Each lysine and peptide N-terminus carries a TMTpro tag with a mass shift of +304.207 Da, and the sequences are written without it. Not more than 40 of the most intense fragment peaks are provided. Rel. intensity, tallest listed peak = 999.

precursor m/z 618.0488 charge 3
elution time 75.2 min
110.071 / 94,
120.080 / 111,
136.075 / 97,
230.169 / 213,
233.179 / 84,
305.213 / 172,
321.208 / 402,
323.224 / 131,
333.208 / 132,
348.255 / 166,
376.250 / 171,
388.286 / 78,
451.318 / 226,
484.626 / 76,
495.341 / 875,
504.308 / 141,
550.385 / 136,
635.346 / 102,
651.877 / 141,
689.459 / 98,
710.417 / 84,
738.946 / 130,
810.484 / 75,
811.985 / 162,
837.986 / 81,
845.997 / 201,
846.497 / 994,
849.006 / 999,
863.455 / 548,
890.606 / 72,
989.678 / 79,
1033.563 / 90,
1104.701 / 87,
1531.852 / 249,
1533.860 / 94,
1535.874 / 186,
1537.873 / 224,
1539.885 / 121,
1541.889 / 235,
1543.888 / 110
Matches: {"AQMLDVAIRVK": "very high, 99%"}
Chemical formula: C70[13C]14H148N18[15N]4O21S
Intensity explained: 38%
Cleavages seen: 9 of 10
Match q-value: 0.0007
Source protein: AP-3 complex subunit delta-1 (AP3D1, O14617)
Location: 439-449
Organism: Homo sapiens
Neutral mass: 1851.125 Da
Residues whose order the peaks leave open: I8-R9
Peak identities: 451.32 y1 | 550.39 y2 | 890.61 y5 | 989.68 y6 | 495.34 y6^2 | 1104.70 y7 | 738.95 y10^2 | 376.25 b1 | 504.31 b2 | 635.35 b3 | 863.46 b5 | 1033.56 b7 | 651.88 b9^2 | 689.46 y3-NH3 | 348.26 a1 | 305.21 intact tag

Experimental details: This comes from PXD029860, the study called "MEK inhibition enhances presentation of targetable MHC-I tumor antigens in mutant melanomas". The material is from Homo sapiens. Sample conditions: strain: SK-MEL-28; material: melanoma cells. Protease for the digest: trypsin. The peptide ions were fragmented by HCD; the mass spectrometer was Orbitrap Exploris 480.